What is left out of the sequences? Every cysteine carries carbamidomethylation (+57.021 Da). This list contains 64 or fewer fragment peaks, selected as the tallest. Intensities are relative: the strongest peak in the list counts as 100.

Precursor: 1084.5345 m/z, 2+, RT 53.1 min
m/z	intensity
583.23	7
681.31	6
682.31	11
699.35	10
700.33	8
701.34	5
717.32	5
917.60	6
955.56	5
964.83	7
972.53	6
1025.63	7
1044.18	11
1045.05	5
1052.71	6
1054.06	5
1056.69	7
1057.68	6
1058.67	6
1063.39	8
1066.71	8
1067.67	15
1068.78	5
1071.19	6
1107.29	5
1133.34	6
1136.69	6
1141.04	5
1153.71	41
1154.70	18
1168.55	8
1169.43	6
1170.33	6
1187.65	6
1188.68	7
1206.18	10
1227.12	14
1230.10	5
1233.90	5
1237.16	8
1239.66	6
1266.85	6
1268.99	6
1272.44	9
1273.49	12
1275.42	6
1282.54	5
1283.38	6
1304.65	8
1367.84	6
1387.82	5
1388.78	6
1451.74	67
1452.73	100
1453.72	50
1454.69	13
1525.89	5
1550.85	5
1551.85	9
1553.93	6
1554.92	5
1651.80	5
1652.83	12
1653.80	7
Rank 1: QMGTVTVPDASTLM[Oxidation]ITPFDK, probability 90%
Mods: oxidation on M14
Chemical formula: C94H154N22O32S2
Explained intensity: 18%
Bond coverage: 6 of 19
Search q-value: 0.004
Protein's organism: Chlamydomonas reinhardtii
Precursor neutral mass: 2167.054 Da
Order taken from the database: Q1-V5, P8-D9, S11-T12, L13-K20
Ion assignments: [(699.35, "b7-H2O"), (717.32, "b7"), (972.53, "a10"), (1168.55, "y10"), (1169.43, "y10 M+1"), (1188.68, "b12"), (1239.66, "y11"), (1451.74, "y13"), (1550.85, "y14"), (1651.80, "y15")]

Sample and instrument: The sample analysed here came from Chlamydomonas reinhardtii. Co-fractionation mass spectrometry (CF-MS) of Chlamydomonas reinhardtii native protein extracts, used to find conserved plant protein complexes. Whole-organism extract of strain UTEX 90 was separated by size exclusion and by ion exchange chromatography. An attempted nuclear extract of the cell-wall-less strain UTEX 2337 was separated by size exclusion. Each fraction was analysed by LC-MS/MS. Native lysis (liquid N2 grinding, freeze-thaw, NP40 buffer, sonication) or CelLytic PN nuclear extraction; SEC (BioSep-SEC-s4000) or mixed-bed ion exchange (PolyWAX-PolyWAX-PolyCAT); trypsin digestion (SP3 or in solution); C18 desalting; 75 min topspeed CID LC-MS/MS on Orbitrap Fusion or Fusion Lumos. The sample: run type: fraction series; material: whole cells; fraction: 50. The protease used was trypsin. Fragmented using CID. The fragment scans are low resolution (about ±0.5 m/z).